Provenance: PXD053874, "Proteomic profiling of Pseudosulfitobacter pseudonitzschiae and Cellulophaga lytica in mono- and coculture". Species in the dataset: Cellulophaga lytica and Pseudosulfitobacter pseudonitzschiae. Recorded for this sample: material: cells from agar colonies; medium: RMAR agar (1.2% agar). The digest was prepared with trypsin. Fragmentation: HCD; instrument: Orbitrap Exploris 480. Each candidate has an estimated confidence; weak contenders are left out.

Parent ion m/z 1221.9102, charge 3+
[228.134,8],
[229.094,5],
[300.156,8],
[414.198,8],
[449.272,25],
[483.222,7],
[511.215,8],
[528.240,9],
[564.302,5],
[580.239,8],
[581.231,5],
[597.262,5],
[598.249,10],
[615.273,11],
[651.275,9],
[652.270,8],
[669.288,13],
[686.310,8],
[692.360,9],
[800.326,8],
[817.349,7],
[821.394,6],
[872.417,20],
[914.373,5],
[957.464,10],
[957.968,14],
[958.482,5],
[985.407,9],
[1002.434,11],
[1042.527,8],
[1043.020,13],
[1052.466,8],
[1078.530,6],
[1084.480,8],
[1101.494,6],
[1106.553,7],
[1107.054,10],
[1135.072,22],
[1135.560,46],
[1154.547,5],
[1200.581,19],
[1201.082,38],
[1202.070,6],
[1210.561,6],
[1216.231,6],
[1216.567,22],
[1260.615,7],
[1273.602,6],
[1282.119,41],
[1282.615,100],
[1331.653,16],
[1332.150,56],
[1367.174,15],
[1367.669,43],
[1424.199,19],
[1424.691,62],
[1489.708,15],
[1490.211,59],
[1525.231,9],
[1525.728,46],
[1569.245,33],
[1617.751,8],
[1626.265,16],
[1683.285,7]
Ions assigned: 1282.615 y23^2 M+1, 1424.691 y26^2 M+1, 1367.669 y25^2 M+1, 1282.119 y23^2, 1201.082 y22^2 M+1, 449.272 y4, 1135.072 y21^2, 1216.567 precursor-NH3^3 M+1, 872.417 y14^2, 1200.581 y22^2, 1424.199 y26^2, 1331.653 y24^2, 1489.708 y27^2, 1367.174 y25^2, 957.968 y16^2 M+1, 1043.020 y18^2 M+1, 669.288 b7-NH3, 1002.434 b10, 615.273 b6, 1107.054 y20^2 M+1, 957.464 y16^2, 598.249 b6-NH3, 985.407 b10-NH3, 528.240 b5, 692.360 y6, 1525.231 y28^2, 800.326 b8-NH3, 511.215 b5-NH3, 228.134 int. GLG, 414.198 b4, 1084.480 b11-NH3, 686.310 b7, 300.156 b3, 1042.527 y18^2, 1260.615 y10, 1106.553 y20^2, 817.349 b8, 1273.602 y23-NH3^2, 821.394 y7, 1216.231 precursor-NH3^3, 1101.494 b11, 564.302 y5, 597.262 b6-H2O, 914.373 b9-NH3
Hits: {"ADLNNSAMNAVYMGGAGLGLPDRDYYLEQDSKSK": "very high"}
Formula: C156H243N43O55S2; Mass error: +2.9 ppm; Share of listed intensity explained: 67%; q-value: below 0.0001; From protein: Endothelin-converting enzyme 1 (Celly_1578, F0RA58); Protein positions: 175-208